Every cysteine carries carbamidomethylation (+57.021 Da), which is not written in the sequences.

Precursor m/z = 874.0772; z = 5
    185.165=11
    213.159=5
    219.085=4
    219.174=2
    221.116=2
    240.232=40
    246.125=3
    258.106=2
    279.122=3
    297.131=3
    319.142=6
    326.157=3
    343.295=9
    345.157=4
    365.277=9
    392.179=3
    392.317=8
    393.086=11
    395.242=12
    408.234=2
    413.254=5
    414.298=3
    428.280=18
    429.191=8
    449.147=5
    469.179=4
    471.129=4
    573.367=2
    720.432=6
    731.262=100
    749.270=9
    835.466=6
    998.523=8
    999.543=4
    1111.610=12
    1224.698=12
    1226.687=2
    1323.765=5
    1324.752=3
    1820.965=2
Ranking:
1) LVSYSGVLFFLKQQSQFLCLAVQEGSLVLLYDFGAGLKK 60%
Precursor neutral mass: 4365.350 Da
Ions assigned:
ion	m/z
y6+	573.37
y7+ +F	720.43
y8+ +D	835.47
y9+ +Y	998.52
y10+ +L	1111.61
y11+ +L	1224.70
y12+ +V	1323.77
b2+ +LV	213.16
b11+	1226.69
y4-NH3+	428.28
y17-NH3+	1820.97
a2+	185.17
int CLA	345.16
int LYD	392.18

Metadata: Sample organism: Homo sapiens. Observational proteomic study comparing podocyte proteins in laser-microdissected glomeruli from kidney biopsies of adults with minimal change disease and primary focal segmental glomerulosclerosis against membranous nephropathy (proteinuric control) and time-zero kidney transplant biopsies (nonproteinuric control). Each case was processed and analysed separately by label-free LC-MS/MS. Experimental condition: material: kidney glomeruli (laser-microdissected, FFPE biopsy); clinical group: membranous nephropathy. The peptides come from proteins digested with trypsin. The mass spectrometer was Q Exactive.